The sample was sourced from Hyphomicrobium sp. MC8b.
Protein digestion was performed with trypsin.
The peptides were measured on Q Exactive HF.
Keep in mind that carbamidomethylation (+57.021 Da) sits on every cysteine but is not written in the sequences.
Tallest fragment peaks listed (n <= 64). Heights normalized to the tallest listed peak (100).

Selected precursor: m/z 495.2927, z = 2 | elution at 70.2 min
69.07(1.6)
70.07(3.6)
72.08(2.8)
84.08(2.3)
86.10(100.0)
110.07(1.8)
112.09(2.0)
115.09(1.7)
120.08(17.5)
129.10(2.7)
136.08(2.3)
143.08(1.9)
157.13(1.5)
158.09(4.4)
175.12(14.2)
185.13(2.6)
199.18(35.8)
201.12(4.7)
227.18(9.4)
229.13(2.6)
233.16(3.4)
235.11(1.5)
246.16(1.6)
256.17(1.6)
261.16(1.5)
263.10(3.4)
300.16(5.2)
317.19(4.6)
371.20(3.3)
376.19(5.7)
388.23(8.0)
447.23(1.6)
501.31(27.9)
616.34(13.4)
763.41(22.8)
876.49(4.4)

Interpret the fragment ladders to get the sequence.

The precursor has m/z 495.2927 and charge 2+, which gives a neutral mass of 988.571 Da.

The y-ion series, read from the C-terminus, with a start of 19.018 (water plus a proton):
y1 175.12: +156.10 = R
y2 246.16: +71.04 = A
y3 317.19: +71.03 = A
y4 388.23: +71.04 = A
y5 501.31: +113.08 = L/I
y6 616.34: +115.03 = D
y7 763.41: +147.07 = F
y8 876.49: +113.08 = L/I
What is left from the last y ion to MH+: 113.09 = L/I

The matching peptide is ILFDLAAAR; 988.571 Da is its calculated mass. The masses do not tell L from I, so that choice is not read from the ladders.

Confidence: 99%
Ions assigned:
- 86.10: immonium L/I
- 199.18: a2
- 501.31: y5
- 763.41: y7
- 120.08: immonium F
- 175.12: y1
- 616.34: y6
- 227.18: b2
- 388.23: y4
- 376.19: internal LFD
- 300.16: y3-NH3
- 317.19: y3
- 158.09: y1-NH3
- 876.49: y8
- 233.16: internal LF-CO
- 263.10: internal FD
- 371.20: y4-NH3
- 229.13: y2-NH3
- 185.13: internal LA
- 112.09: immonium R-NH3
- 143.08: internal AA
- 115.09: internal AA-CO
- 256.17: internal LAA
- 447.23: internal FDLA
- 246.16: y2
- 157.13: internal LA-CO
- 261.16: internal LF
- 235.11: internal FD-CO